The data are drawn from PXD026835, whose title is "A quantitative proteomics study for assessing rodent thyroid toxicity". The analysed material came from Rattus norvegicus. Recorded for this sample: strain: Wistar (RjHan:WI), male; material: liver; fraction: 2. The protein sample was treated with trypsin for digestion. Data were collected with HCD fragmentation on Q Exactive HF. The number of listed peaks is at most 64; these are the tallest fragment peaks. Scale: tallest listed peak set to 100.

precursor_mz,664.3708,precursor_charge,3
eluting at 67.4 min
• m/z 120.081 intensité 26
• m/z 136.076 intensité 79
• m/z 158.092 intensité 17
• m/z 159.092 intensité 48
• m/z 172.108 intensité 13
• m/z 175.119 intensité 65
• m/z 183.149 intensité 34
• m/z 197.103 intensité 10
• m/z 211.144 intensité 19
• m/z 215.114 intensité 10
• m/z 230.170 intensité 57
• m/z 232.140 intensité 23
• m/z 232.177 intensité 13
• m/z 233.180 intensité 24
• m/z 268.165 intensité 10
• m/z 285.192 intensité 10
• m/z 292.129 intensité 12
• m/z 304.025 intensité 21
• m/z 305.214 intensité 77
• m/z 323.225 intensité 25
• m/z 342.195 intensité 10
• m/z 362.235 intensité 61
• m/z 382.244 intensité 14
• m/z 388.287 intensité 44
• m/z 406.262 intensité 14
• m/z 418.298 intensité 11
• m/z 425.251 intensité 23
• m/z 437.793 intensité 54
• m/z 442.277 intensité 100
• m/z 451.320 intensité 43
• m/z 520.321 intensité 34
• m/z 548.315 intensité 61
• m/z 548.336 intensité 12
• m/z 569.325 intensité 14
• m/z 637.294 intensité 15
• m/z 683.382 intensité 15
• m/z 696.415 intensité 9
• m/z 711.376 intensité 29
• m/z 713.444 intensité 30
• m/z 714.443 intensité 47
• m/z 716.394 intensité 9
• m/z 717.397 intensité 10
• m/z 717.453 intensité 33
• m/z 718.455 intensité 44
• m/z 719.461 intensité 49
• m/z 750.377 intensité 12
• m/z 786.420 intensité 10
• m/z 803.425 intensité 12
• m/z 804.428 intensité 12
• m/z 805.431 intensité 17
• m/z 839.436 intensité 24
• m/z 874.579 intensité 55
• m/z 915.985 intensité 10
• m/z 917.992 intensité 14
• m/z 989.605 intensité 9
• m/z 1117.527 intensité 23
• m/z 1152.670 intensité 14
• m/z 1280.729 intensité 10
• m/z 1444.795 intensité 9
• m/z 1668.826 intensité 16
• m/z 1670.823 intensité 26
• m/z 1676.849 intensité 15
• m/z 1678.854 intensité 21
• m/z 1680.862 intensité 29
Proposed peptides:
- (tmtpro)-GWYQYDK(tmtpro)PLGR 99%
PTMs: a TMTpro tag on the N-terminus and a TMTpro tag on K7; Calculated monoisotopic mass: 1990.0922 Da; Error: -0.8 ppm; Cleavages seen: 9 of 10; From protein: Peroxisomal bifunctional enzyme (Ehhadh, P07896); Protein positions: 577-587
Fragment assignments: 442.277 y4, 136.076 imm. Y, 305.214 cleaved tag, 175.119 y1, 548.315 b2, 362.235 b1, 874.579 y5, 437.793 y5(2+), 159.092 imm. W, 183.149 internal PL-CO, 520.321 a2, 711.376 b3, 839.436 b4, 1117.527 b6, 232.140 y2, 425.251 y4-NH3, 211.144 internal PL, 158.092 y1-NH3, 683.382 a3, 1152.670 y7, 548.336 internal DK(tmtpro), 292.129 internal YQ, 1280.729 y8, 215.114 y2-NH3, 268.165 internal PLG, 989.605 y6